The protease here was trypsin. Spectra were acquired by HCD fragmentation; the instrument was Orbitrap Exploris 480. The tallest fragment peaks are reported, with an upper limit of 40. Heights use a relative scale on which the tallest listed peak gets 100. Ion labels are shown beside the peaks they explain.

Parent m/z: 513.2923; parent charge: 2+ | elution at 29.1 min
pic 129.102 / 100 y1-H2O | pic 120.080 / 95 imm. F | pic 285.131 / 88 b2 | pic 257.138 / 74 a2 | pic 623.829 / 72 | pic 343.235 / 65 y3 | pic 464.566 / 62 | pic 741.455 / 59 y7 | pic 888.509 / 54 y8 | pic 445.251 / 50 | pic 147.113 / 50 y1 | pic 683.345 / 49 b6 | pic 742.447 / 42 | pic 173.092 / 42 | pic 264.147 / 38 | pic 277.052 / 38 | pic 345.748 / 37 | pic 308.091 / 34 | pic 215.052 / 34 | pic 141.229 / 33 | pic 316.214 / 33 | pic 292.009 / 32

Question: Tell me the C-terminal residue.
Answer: Lysine (K).

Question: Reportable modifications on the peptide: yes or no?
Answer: Nope.

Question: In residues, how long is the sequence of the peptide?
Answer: It has 9 residues.

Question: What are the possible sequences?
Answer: HFVLGEPVK (98%)

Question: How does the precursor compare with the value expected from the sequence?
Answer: By calculation the m/z is 513.2926, which means an error of -0.5 ppm.